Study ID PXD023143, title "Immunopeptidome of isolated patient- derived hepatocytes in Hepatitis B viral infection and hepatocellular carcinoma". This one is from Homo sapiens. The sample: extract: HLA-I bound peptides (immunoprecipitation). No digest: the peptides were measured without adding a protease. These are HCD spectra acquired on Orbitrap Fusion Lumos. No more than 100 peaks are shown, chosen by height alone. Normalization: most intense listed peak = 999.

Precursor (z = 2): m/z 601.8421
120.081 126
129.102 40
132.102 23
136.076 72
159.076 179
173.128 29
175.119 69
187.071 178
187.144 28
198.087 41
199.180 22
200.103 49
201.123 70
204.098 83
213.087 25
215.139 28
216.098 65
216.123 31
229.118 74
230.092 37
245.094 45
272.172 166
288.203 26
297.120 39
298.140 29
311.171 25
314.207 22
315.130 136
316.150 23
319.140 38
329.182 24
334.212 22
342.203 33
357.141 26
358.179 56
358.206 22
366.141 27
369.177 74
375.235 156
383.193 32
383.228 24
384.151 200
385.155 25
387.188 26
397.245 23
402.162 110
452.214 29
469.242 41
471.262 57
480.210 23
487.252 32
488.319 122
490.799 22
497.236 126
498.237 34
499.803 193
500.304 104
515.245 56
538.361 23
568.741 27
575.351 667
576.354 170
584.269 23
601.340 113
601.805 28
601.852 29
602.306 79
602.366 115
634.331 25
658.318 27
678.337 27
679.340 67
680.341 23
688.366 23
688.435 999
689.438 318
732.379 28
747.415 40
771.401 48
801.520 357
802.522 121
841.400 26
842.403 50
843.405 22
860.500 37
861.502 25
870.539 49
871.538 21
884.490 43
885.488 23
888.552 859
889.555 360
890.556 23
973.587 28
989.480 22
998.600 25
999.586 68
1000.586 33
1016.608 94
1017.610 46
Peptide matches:
* DAQSLISISLR [0.99]
Modified residues: none
Formula: C51H91N15O18
Explained intensity: 72%
Bond coverage: 9 of 10
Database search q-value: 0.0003
Taxon: Homo sapiens
Neutral mass: 1201.670 Da
Matched peaks:
a2 159.076
int(SL-CO) 173.128
y1 175.119
b2 187.071
int(QS-H2O) 198.087
int(AQ) 200.103
int(SL) 201.123
int(QS) 216.098
y2 288.203
b3-H2O 297.120
int(QSL-H2O) 311.171
int(SLI) 314.207
b3 315.130
int(QSL) 329.182
y3-NH3 358.206
y3 375.235
b4-H2O 384.151
b4-H2O 13C 385.155
b4 402.162
a5 487.252
y4 488.319
b5-H2O 497.236
b5-H2O 13C 498.237
y9-H2O 2+ 499.803
y9-H2O 2+ 13C 500.304
b5 515.245
y5 575.351
y5 13C 576.354
y6 688.435
y6 13C 689.438
y7 801.520
y7 13C 802.522
y8-H2O 870.539
y8-H2O 13C 871.538
y8 888.552
y8 13C 889.555
y8 13C2 890.556
y9-H2O 998.600
y9-NH3 999.586
y9-NH3 13C 1000.586
y9 1016.608
y9 13C 1017.610